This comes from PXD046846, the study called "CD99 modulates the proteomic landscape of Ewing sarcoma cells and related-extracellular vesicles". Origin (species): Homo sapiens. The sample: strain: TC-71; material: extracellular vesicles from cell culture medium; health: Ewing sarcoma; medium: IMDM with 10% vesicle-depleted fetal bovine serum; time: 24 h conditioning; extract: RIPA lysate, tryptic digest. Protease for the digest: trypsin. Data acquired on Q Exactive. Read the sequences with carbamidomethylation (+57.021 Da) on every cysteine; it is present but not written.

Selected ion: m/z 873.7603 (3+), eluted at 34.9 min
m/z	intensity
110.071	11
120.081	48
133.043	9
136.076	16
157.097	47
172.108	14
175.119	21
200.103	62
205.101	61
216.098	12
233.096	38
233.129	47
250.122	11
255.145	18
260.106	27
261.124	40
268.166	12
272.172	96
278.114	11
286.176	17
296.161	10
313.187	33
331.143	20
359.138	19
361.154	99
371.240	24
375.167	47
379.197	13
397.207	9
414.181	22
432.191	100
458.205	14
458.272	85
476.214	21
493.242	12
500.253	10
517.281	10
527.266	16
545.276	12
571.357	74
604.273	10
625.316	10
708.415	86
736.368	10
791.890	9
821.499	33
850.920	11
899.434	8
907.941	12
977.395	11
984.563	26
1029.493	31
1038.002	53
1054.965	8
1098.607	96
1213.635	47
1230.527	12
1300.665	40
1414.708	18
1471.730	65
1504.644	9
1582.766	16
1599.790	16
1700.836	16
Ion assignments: imm H (110.071) | imm Y (136.076) | int(QA-CO) (172.108) | y1 (175.119) | int(QA) (200.103) | a2 (205.101) | int(NT) (216.098) | b2 (233.096) | int(PY-CO) (233.129) | y2-NH3 (255.145) | int(MQ) (260.106) | int(PY) (261.124) | y2 (272.172) | int(YN) (278.114) | int(QAL) (313.187) | int(MQA) (331.143) | b3 (361.154) | y3 (371.240) | int(PYN) (375.167) | b4-H2O (414.181) | b4 (432.191) | y4 (458.272) | int(PYNT) (476.214) | a5 (517.281) | b5-H2O (527.266) | b5 (545.276) | y5 (571.357) | int(PYNTQ) (604.273) | y6 (708.415) | y13²⁺ (736.368) | y14-NH3²⁺ (791.890) | y7 (821.499) | y15²⁺ (850.920) | y16-NH3²⁺ (899.434) | y16²⁺ (907.941) | y8 (984.563) | y18-NH3²⁺ (1029.493) | y18²⁺ (1038.002) | y9 (1098.607) | y10 (1213.635) | y11 (1300.665) | y12 (1414.708) | y13 (1471.730) | b14-NH3 (1504.644) | y14-NH3 (1582.766) | y14 (1599.790) | y15 (1700.836)
Candidate sequences:
1) TMQALPYNTQGNSN[+0.9840]NYLHLSVPR 0.95
Mods: deamidation on N14 | Molecular formula: C113H175N33O37S | Calculated monoisotopic mass: 2618.2547 Da | Precursor mass error: +1.7 ppm | Explained intensity: 86% | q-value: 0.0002 | Protein's organism: Bos taurus | Precursor neutral mass: 2618.259 Da